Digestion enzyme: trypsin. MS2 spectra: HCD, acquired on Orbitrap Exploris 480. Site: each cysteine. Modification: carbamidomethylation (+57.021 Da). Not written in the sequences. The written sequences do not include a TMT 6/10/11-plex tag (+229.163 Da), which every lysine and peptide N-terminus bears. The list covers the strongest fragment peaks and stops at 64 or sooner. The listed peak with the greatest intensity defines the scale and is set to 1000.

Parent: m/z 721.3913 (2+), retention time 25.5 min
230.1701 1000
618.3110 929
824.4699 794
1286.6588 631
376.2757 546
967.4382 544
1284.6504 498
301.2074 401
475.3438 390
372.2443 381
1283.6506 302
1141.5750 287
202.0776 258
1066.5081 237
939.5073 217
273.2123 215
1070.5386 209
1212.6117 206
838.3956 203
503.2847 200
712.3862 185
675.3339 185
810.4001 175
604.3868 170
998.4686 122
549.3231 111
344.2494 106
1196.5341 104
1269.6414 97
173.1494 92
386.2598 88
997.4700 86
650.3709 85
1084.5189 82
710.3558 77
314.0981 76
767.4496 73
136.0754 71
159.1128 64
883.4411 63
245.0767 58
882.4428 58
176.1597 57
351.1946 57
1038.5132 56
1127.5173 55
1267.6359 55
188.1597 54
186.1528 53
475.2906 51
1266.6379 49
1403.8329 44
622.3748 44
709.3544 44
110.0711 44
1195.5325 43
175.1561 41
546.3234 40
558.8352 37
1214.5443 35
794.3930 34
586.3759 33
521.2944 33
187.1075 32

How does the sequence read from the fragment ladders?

The 2+ precursor ion, m/z 721.3913, has neutral mass 1440.768 Da.

Series: y; read from: C-terminus; start: water plus a proton (19.018):
y1 376.2757: +357.2579 = K(+229.16)
y2 475.3438: +99.0681 = V
y3 604.3868: +129.0430 = E
y4 767.4496: +163.0628 = Y
y5 824.4699: +57.0203 = G
y7 1070.5386: +246.0687 = a gap (could be D + M, in either order)
y8 1141.5750: +71.0364 = A
Gap from the last y ion to MH+: 300.20 = A with the terminal +229.16

b ions, from the N-terminus, starting at a proton (1.007):
b1 301.2074: +300.2001 = A with the terminal +229.16
b2 372.2443: +71.0369 = A
b3 503.2847: +131.0404 = M
b4 618.3110: +115.0263 = D
b5 675.3339: +57.0229 = G
b6 838.3956: +163.0617 = Y
b7 967.4382: +129.0426 = E
b8 1066.5081: +99.0699 = V
Subtracting water and the last b ion from MH+: 357.26 = K(+229.16)

The sequence assigned to this spectrum is AAMDGYEVK, and its computed mass is 1440.769 Da.

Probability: 99%
Fragment matches:
ion	m/z
imm Y	136.0754
intact tag	230.1701
a1	273.2123
b1	301.2074
a2	344.2494
b2	372.2443
y1	376.2757
a3	475.2906
y2	475.3438
b3	503.2847
y3-H2O	586.3759
y3	604.3868
b4	618.3110
b5	675.3339
precursor-H2O++	712.3862
y4	767.4496
a6	810.4001
y5	824.4699
b6	838.3956
b7	967.4382
a8	1038.5132
b8	1066.5081
y7	1070.5386
y8	1141.5750